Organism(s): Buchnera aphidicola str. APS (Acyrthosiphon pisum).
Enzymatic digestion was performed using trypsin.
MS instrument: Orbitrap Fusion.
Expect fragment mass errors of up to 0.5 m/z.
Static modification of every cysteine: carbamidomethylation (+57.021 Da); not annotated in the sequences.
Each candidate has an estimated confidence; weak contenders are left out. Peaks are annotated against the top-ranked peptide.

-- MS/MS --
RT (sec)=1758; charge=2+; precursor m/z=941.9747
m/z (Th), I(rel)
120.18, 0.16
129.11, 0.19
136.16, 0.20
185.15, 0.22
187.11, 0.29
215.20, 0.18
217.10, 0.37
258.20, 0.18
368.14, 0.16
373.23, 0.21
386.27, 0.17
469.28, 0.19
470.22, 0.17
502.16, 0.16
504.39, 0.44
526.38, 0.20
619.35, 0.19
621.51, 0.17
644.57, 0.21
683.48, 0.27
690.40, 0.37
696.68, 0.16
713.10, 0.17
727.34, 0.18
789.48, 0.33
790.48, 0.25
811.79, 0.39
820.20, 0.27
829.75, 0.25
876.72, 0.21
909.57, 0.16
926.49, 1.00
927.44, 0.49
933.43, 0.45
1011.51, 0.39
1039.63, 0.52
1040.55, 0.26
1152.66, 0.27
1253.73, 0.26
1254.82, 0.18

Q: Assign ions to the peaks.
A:
| m/z | ion |
|---|---|
| 217.10 | a(2) |
| 373.23 | b(3) |
| 386.27 | y(8)-H2O^2+ |
| 502.16 | b(4) |
| 504.39 | y(5) |
| 619.35 | y(6) |
| 690.40 | y(7) |
| 789.48 | y(8) |
| 820.20 | y(15)^2+ |
| 876.72 | y(16)^2+ |
| 909.57 | y(9)-NH3 |
| 926.49 | y(9) |
| 927.44 | y(9) M+1 |
| 933.43 | precursor-H2O^2+ |
| 1039.63 | y(10) |
| 1040.55 | y(10) M+1 |
| 1152.66 | y(11) |
| 1253.73 | y(12) |
| 1254.82 | y(12) M+1 |

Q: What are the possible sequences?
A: {"MIQEQTILHVADNSGAR": "99%"}

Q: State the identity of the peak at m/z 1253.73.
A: m/z 1253.73 represents y(12), namely the last 12 residues (TILHVADNSGAR), charge 1+.

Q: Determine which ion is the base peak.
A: Peak m/z 926.49 -> y(9): the last 9 residues (HVADNSGAR), charge 1+.

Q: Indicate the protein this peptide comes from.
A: Large ribosomal subunit protein uL14 (rplN, P57581), residues 1 to 17.